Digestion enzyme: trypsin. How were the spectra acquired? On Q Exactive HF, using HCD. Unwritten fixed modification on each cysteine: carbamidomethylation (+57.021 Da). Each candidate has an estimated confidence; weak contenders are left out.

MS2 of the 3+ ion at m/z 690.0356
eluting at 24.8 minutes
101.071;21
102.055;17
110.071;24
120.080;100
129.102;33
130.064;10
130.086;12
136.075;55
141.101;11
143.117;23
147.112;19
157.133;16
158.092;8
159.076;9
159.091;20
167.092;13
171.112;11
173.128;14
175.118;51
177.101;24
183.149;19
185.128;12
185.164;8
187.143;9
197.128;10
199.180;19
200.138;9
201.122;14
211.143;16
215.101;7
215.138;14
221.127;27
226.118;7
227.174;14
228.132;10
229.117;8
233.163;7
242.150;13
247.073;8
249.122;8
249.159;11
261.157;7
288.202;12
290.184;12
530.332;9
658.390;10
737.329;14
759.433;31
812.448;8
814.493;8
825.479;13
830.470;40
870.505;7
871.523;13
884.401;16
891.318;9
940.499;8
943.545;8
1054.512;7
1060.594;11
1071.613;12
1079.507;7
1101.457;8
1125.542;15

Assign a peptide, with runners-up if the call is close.
AWDHNLFIGALATQELIR
Match probability: 99%
Runners-up: none

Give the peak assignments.
101.071,imm Q
102.055,imm E
110.071,imm H
120.080,imm F
158.092,y1-NH3
159.091,imm W
175.118,y1
242.150,internal IGA
288.202,y2
530.332,y4
658.390,y5
737.329,b6
759.433,y6
830.470,y7
884.401,b7
943.545,y8
1054.512,b9
1071.613,y10
1125.542,b10

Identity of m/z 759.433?
m/z 759.433 is assigned as y6, that is, the last 6 residues (TQELIR), charge 1+.

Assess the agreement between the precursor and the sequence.
Computed m/z 690.0373, giving -2.5 ppm error.